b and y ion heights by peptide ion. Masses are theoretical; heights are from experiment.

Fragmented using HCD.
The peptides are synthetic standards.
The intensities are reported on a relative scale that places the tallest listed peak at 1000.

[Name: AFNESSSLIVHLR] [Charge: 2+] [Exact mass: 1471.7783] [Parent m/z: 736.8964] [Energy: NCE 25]
peak_mz	Abund	assignment
175.119	149	y1
219.113	249	b2
288.203	216	y2
333.156	235	b3
425.262	587	y3
462.198	191	b4
506.301	63	y9^2
524.330	614	y4
549.230	107	b5
570.822	99	y10^2
627.844	994	y11^2
636.262	35	b6
637.414	424	y5
701.378	202	y12^2
750.498	250	y6
836.378	91	b8
837.531	405	y7
924.562	590	y8
949.463	124	b9
1011.595	1000	y9
1048.531	131	b10
1140.637	322	y10
1185.590	109	b11
1254.680	338	y11
1298.674	101	b12

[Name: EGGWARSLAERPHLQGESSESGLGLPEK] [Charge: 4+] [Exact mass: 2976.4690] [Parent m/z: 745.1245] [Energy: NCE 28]
peak_mz	Abund	assignment
147.113	115	y1
187.071	23	b2
276.155	35	y2
328.703	27	y6^2
373.208	1000	y3
486.292	61	y4
520.939	31	b14^3
543.314	438	y5
563.625	100	b15^3
582.633	67	b16^3
607.307	60	b11^2
625.647	197	b17^3
645.315	36	y13^2
654.657	131	b18^3
656.398	102	y6
709.344	27	y14^2
713.419	308	y7
724.363	359	b13^2
726.682	58	b20^3
745.385	419	y21^3
755.693	77	b21^3
774.700	29	b22^3
780.905	247	b14^2
800.451	449	y8
844.934	179	b15^2
873.445	113	b16^2
937.966	326	b17^2
944.462	40	b27^3
950.149	40	y27^3
981.482	133	b18^2
1024.999	131	b19^2
1025.514	153	y19^2
1089.520	150	b20^2
1103.558	113	y11
1161.547	233	b22^2
1246.599	107	b24^2
1289.622	42	y13

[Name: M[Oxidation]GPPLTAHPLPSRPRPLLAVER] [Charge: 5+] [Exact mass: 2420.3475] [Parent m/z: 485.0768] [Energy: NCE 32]
peak_mz	Abund	assignment
175.119	393	y1
205.064	52	b2
403.230	45	y3
464.281	78	y12^3
474.267	67	y4
501.975	31	y13^3
525.825	57	y9^2
534.326	1000	y14^3
580.013	223	y15^3
587.351	29	y5
603.692	114	y16^3
637.374	346	y17^3
675.069	188	y18^3
695.917	153	y12^2
700.435	27	y6
707.420	266	y19^3
752.460	35	y13^2
797.488	62	y7
800.986	368	y14^2

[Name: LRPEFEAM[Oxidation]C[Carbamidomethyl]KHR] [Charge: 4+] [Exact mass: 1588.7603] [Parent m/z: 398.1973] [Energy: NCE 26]
peak_mz	Abund	assignment
175.119	335	y1
270.192	555	b2
312.178	242	y2
374.173	240	y5^2
409.692	897	y6^2
440.866	586	y10^3
474.213	834	y7^2
492.899	530	y11^3
496.288	1000	b4
547.747	490	y8^2
643.356	239	b5

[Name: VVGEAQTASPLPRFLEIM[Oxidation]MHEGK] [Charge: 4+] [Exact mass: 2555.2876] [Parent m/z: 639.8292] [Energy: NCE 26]
peak_mz	Abund	assignment
147.113	103	y1
199.144	697	b2
204.134	75	y2
256.166	109	b3
456.245	63	b5
571.965	182	y14^3
600.976	135	y15^3
658.338	152	y17^3
685.352	112	b7
701.024	225	y18^3
724.703	132	y19^3
752.376	301	y12^2
783.936	174	b15^2
786.724	539	y21^3
819.747	156	y22^3
857.444	975	y14^2
900.960	1000	y15^2
936.479	565	y16^2
978.517	65	b18^2
987.003	814	y17^2
1051.032	167	y18^2
1086.551	85	y19^2

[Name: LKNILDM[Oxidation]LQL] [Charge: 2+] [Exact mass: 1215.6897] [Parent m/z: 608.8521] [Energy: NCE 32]
peak_mz	Abund	assignment
132.102	270	y1
242.186	406	b2
260.160	420	y2
349.216	41	b6^2
356.229	424	b3
373.245	91	y3
422.733	284	b7^2
469.313	513	b4
479.276	58	b8^2
520.280	44	y4
543.305	36	b9^2
582.397	440	b5
635.307	28	y5
697.424	338	b6
844.460	1000	b7
957.544	454	b8
1085.602	111	b9
1103.613	42	y9

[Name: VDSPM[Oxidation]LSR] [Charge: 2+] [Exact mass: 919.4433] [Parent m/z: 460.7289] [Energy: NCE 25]
peak_mz	Abund	assignment
175.119	54	y1
215.103	710	b2
261.639	36	y4^2
262.151	118	y2
302.135	194	b3
310.165	911	y5^2
353.681	1000	y6^2
375.235	132	y3
399.187	3	b4
411.195	14	y7^2
522.270	155	y4
546.223	13	b5
619.323	697	y5
659.307	9	b6
706.355	876	y6
821.382	610	y7

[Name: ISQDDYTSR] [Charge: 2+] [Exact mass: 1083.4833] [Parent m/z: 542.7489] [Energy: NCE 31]
peak_mz	Abund	assignment
175.119	38	y1
201.123	177	b2
262.151	96	y2
263.635	5	y4^2
321.148	6	y5^2
329.182	6	b3
363.199	210	y3
442.691	76	y7^2
444.209	13	b4
486.207	79	y8^2
526.262	253	y4
559.236	5	b5
641.289	281	y5
722.299	3	b6
756.316	708	y6
884.374	494	y7
971.406	1000	y8

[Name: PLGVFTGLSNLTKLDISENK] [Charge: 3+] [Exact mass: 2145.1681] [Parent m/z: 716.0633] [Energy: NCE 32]
peak_mz	Abund	assignment
147.113	441	y1
211.144	845	b2
261.156	688	y2
268.166	779	b3
367.234	473	b4
390.198	142	y3
477.230	469	y4
590.314	318	y5
672.372	170	b7
705.341	245	y6
766.420	397	y14^2
816.944	428	y15^2
818.425	510	y7
890.478	948	y16^2
940.012	215	y17^2
946.520	295	y8
968.523	1000	y18^2
986.531	140	b10
1025.065	346	y19^2
1047.568	331	y9
1160.652	158	y10
1274.695	151	y11
1361.727	254	y12